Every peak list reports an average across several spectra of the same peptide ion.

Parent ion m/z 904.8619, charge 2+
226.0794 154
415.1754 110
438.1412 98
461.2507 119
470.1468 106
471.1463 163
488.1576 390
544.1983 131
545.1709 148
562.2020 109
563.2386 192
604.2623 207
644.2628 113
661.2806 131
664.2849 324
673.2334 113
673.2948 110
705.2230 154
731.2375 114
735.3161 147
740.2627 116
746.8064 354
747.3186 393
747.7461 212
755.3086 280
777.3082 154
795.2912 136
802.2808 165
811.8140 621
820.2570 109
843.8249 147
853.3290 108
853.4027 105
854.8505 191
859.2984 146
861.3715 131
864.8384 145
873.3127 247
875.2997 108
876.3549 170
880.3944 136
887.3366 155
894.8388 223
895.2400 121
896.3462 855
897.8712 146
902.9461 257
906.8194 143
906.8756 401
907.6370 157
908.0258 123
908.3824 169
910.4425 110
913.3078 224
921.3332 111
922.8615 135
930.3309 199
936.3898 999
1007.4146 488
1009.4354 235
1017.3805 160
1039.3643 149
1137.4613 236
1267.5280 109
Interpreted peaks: b5-18 = 470.1468 | b5-17 = 471.1463 | b5 = 488.1576 | b6 = 545.1709 | y5 = 563.2386 | y14^2 = 661.2806 | y6 = 664.2849 | b7 = 673.2334 | y7 = 735.3161 | b8 = 802.2808 | y17^2 = 811.8140 | y9-18 = 861.3715 | b9 = 873.3127 | prec-17^2 = 896.3462 | b10-17 = 913.3078 | b10 = 930.3309 | y10 = 936.3898 | y11 = 1007.4146 | b11 = 1017.3805
Likeliest peptide: DAN[+0.9840]GEGQEAGSGATEGSDR
Conf.: 0.99
Modifications: deamidation on N3
Cleavages seen: 11 of 18
Order not shown by the fragments: D1-A2, N3-E5, E15-R19

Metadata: In terms of species, the sample is from Zea mays. Fragmentation by CID.